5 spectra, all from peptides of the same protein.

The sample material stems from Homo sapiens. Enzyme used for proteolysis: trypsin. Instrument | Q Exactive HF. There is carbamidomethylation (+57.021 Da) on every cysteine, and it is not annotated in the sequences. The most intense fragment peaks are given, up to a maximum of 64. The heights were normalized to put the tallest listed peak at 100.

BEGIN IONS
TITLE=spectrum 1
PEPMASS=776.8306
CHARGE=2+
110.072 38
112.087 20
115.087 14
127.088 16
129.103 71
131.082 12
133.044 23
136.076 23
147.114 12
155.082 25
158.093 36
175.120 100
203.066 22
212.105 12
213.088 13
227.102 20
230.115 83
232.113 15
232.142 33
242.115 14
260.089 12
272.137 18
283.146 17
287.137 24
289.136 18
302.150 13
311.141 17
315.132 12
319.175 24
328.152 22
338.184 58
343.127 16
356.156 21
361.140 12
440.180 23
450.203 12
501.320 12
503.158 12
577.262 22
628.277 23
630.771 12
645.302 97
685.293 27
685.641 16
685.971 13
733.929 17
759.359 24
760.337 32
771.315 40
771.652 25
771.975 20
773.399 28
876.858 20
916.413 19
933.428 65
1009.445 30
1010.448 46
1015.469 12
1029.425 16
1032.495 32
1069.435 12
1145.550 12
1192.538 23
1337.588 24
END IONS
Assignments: y2 (230.115) | y3 (287.137) | y7 (645.302) | y8 (773.399) | y9 (933.428) | y10 (1032.495) | y11 (1192.538) | b2 (203.066) | b3 (260.089) | b4 (361.140) | y2-H2O (212.105) | y2-NH3 (213.088) | y7-NH3 (628.277) | y9-NH3 (916.413) | y10-NH3 (1015.469) | b4-H2O (343.127) | b5-H2O (503.158) | int(PGF) (302.150) | imm(C(cam)) (133.044)
Top candidate: SDGTCVCKPGFGGPN
Estimated confidence: 99%

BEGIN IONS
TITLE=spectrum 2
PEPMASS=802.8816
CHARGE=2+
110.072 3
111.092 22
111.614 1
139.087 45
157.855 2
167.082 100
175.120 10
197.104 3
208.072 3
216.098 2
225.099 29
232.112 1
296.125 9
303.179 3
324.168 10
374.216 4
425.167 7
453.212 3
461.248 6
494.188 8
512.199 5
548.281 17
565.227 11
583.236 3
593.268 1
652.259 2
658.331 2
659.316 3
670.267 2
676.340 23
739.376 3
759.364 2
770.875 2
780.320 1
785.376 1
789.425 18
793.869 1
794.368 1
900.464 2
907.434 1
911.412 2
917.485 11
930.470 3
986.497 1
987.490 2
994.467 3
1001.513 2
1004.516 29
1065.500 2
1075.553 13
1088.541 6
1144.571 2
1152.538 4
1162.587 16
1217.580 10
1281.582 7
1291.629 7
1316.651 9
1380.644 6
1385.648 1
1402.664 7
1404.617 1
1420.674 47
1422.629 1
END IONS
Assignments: y1 (175.120) | y7 (907.434) | y8 (994.467) | y9 (1065.500) | y10 (1152.538) | y11 (1281.582) | y12 (1380.644) | y13^2 (759.364) | b2 (225.099) | b3 (324.168) | b4 (453.212) | y8-CH4SO (930.470) | y10-CH4SO (1088.541) | y11-CH4SO (1217.580) | y12-CH4SO (1316.651) | b6-H2O (593.268) | a2 (197.104) | p-CH4SO^2 (770.875) | p-H2O^2 (793.869) | p-NH3^2 (794.368) | imm(H) (110.072)
Top candidate: SHVESASNM[Oxidation]EQLTR
Estimated confidence: 90%

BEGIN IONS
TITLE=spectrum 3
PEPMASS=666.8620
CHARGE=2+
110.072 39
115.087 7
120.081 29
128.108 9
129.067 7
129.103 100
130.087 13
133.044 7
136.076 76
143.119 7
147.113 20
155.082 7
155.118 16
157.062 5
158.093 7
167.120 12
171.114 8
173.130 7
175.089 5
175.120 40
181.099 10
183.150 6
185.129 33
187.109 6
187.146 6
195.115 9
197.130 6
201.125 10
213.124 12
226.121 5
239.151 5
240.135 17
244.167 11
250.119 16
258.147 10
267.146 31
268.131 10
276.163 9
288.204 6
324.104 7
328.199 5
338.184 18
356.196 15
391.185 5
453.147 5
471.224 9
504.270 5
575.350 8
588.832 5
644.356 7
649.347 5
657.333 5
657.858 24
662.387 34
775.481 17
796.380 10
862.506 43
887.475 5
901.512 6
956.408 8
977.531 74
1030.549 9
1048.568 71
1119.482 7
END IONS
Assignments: y1 (175.120) | y2 (276.163) | y5 (575.350) | y6 (662.387) | y7 (775.481) | y8 (862.506) | y9 (977.531) | y10 (1048.568) | y11^2 (588.832) | b1 (157.062) | b3 (356.196) | b4 (471.224) | y1-NH3 (158.093) | y10-H2O (1030.549) | b2-H2O (267.146) | b2-NH3 (268.131) | b3-H2O (338.184) | a1 (129.067) | a3 (328.199) | p-H2O^2 (657.858) | int(SL-CO) (173.130) | int(SL) (201.125)
Top candidate: [Formyl]-QKADSLSSLVTR
Estimated confidence: 85%
Next best: other, probability 15%

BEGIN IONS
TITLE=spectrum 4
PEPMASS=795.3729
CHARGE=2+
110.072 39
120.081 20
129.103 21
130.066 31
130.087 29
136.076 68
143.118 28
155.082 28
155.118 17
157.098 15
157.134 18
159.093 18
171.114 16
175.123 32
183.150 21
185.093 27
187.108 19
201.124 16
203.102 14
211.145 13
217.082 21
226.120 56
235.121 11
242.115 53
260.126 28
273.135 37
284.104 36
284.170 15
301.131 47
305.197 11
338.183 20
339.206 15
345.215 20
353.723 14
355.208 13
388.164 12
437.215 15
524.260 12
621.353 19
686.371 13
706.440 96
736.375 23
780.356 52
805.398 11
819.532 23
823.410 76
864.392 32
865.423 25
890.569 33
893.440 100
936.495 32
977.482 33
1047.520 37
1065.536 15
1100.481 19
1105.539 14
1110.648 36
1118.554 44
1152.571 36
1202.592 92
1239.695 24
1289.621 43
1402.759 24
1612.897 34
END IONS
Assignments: y2 (338.183) | y6 (864.392) | y7 (977.482) | y8 (1105.539) | y9 (1202.592) | y10 (1289.621) | b2 (301.131) | b3 (388.164) | b2-NH3 (284.104) | a2 (273.135) | int(PQL) (339.206) | int(PQLSYF) (736.375) | imm(F) (120.081) | imm(Y) (136.076) | imm(W) (159.093)
Top candidate: NWSPQLSYFEYR
Estimated confidence: 99%

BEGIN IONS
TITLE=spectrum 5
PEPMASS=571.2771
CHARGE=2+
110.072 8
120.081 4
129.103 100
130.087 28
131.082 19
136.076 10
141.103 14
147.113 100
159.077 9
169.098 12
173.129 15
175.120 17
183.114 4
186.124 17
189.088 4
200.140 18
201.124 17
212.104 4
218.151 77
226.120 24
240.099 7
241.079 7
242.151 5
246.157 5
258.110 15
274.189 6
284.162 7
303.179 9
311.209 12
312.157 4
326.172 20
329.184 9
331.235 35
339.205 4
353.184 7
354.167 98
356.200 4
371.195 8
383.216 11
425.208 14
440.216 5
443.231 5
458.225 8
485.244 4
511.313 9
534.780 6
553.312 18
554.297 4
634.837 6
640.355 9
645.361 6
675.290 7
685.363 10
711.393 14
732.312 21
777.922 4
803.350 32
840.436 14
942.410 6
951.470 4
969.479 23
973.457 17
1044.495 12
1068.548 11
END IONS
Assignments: y1 (175.120) | y3 (303.179) | y6 (675.290) | y7 (732.312) | y8 (803.350) | y10 (973.457) | y11 (1044.495) | b2 (169.098) | b3 (226.120) | b4 (339.205) | a2 (141.103) | a4 (311.209)
Top candidate: PAGIAGPCDAGR
Estimated confidence: 99%

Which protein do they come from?
Laminin subunit gamma-2 (LAMC2, Q13753).

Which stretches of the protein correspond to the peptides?
PAGIAGPCDAGR (143-154), NWSPQLSYFEYR (326-337), SDGTCVCKPGFGGPN (587-601), SHVESASNMEQLTR (767-780), QKADSLSSLVTR (876-887).

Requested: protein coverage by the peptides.
They account for 65 of the protein's 1193 residues (5%).